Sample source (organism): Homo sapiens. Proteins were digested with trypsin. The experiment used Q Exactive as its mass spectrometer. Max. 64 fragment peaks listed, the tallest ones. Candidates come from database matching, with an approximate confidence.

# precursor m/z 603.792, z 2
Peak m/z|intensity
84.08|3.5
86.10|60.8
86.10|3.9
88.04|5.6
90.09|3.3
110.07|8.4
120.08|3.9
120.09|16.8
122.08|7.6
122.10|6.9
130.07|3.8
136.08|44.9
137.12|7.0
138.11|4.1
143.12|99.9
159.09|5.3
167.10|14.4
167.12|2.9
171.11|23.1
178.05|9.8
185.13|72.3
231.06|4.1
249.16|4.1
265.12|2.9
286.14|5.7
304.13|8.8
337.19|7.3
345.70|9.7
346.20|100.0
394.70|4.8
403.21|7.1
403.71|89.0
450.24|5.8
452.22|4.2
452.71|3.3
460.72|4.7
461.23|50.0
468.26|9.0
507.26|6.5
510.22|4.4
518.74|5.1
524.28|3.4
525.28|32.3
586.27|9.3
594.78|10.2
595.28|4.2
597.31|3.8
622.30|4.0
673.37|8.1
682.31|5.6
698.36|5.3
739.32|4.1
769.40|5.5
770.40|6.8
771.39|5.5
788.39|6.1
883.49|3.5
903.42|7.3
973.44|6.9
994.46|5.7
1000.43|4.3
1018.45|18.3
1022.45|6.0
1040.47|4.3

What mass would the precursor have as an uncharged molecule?
In daltons, 1205.569, from (m/z − 1.00728) × 2.

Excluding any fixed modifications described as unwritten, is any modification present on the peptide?
Yes; a heavy SILAC label on R6 and a heavy SILAC label on R10.

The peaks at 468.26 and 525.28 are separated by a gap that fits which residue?
Measured gap 57.02 versus residue mass 57.02: a match to glycine (G).

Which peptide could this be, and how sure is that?
GLDDDR(+10)GPWR(+10)
Assignment confidence: 99%
Next best: none found

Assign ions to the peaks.
86.10 (imm. L/I), 88.04 (imm. D), 143.12 (a2), 159.09 (imm. W), 167.12 (y1-18), 171.11 (b2), 185.13 (y1), 231.06 (DD internal), 286.14 (b3), 346.20 (y5^2), 394.70 (y6-18^2), 403.71 (y6^2), 452.22 (y7-18^2), 452.71 (y7-17^2), 461.23 (y7^2), 468.26 (y3), 510.22 (y8-17^2), 518.74 (y8^2), 525.28 (y4), 594.78 (parent-18^2), 595.28 (parent-17^2), 682.31 (b6), 739.32 (b7), 994.46 (a9), 1022.45 (b9)